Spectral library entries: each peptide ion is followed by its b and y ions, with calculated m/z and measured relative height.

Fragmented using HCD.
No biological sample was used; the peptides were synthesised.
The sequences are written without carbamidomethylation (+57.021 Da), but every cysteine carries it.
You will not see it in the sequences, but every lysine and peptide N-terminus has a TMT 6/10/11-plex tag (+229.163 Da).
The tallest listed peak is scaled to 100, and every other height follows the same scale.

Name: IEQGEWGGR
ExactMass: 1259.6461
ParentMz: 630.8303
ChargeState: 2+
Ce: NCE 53
masses: [175.119,232.140,289.162,343.254,395.186,472.297,475.241,600.355,604.284,657.377,661.305,786.419,789.364,918.406]
heights: [100,20,33,85,6,85,42,36,3,29,6,11,5,3]
assignment: ["y1","y2","y3","b1","y7++","b2","y4","b3","y5","b4","y6","b5","y7","y8"]

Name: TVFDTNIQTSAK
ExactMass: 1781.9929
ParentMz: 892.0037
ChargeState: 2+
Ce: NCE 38
masses: [331.218,376.276,430.286,447.313,534.345,577.355,635.393,692.382,763.451,793.429,876.535,907.472,990.578,1020.556,1091.626,1148.615,1206.653,1249.663,1336.695,1353.721,1407.732,1452.790]
heights: [86,75,70,47,50,31,49,100,45,22,17,57,13,29,31,19,16,8,7,14,4,5]
assignment: ["b1","y1","b2","y2","y3","b3","y4","b4","y5","b5","y6","b6","y7","b7","y8","b8","y9","b9","b10","y10","b11","y11"]

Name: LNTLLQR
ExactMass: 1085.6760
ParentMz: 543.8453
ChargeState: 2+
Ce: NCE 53
masses: [175.119,303.178,343.254,416.262,457.297,529.346,558.345,630.393,671.429,744.436]
heights: [82,15,50,7,100,9,83,3,16,4]
assignment: ["y1","y2","b1","y3","b2","y4","b3","y5","b4","y6"]

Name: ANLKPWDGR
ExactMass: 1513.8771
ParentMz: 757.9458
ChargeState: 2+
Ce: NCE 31
masses: [175.119,232.140,301.207,347.167,415.250,443.300,494.282,528.334,550.824,607.846,630.299,642.379,885.592,987.557,1100.641,1168.724,1214.684,1283.751,1340.773]
heights: [6,100,8,2,4,2,1,4,1,3,18,11,24,6,3,2,7,69,6]
assignment: ["y1","y2","b1","y3","b2","b4++","y6++","b3","y7++","y8++","y5","b7++","b4","y6","y7","b6","y8","b7","b8"]

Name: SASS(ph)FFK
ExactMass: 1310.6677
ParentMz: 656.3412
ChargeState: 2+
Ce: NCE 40
masses: [317.202,376.276,388.239,475.271,523.344,670.413]
heights: [25,100,14,4,62,24]
assignment: ["b1","y1","b2","b3","y2","y3"]

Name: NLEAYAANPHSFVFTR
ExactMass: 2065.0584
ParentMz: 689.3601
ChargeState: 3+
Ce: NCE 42
masses: [175.119,276.167,344.213,423.235,447.235,457.297,495.761,522.303,586.340,657.377,669.372,756.404,820.440,891.477,893.463,962.514,990.516,1076.557,1104.558,1175.596,1246.633]
heights: [22,5,27,8,11,24,2,9,67,100,17,54,44,26,14,11,19,6,3,2,1]
assignment: ["y1","y2","b1","y3","y7++","b2","y8++","y4","b3","b4","y5","y6","b5","b6","y7","b7","y8","b8","y9","y10","y11"]